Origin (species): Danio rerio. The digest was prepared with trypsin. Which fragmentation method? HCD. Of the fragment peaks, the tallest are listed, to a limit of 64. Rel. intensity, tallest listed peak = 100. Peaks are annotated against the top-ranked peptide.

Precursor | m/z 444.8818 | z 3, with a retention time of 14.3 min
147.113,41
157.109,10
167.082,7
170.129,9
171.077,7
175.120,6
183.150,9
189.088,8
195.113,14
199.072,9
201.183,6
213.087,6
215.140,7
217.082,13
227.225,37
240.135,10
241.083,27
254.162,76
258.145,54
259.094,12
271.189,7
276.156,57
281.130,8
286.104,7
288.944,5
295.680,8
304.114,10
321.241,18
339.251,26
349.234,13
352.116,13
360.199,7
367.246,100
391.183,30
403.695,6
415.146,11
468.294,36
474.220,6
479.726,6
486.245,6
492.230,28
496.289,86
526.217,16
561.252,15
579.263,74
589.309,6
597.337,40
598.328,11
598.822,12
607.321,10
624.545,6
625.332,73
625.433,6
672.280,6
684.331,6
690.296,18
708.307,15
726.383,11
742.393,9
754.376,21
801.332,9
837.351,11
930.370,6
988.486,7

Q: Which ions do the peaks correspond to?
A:
y1	147.113
y2	276.156
y3	391.183
y4	492.230
y5	579.263
y6	708.307
y7	837.351
b2	254.162
b3	367.246
b4	496.289
b5	625.332
b6	754.376
y2-H2O	258.145
y4-H2O	474.220
y5-H2O	561.252
y5-H2O++	281.130
y6-H2O	690.296
b3-H2O	349.234
b3-H2O++	175.120
b4-NH3++	240.135
b5-H2O	607.321
a3	339.251
a4	468.294
a5	597.337
a6	726.383
internal-ST-H2O	171.077
internal-ST	189.088
internal-ES-H2O	199.072
internal-ES	217.082
internal-EE-H2O	241.083
internal-EE	259.094
internal-STD-H2O	286.104
internal-STD	304.114

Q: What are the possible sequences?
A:
1. RPIEEESTDEK, confident

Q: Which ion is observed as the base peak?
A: mz=367.246; ion=b3; description=the first 3 residues (RPI), charge 1+

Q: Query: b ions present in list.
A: b2, b3, b4, b5 and b6.

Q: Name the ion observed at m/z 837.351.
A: The ion at m/z 837.351 is y7, corresponding to the last 7 residues (EESTDEK), charge 1+.

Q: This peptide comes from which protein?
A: Interleukin enhancer-binding factor 3 homolog (ilf3, Q6NXA4), residues 373 to 383; number of other genes with the same peptide: 1.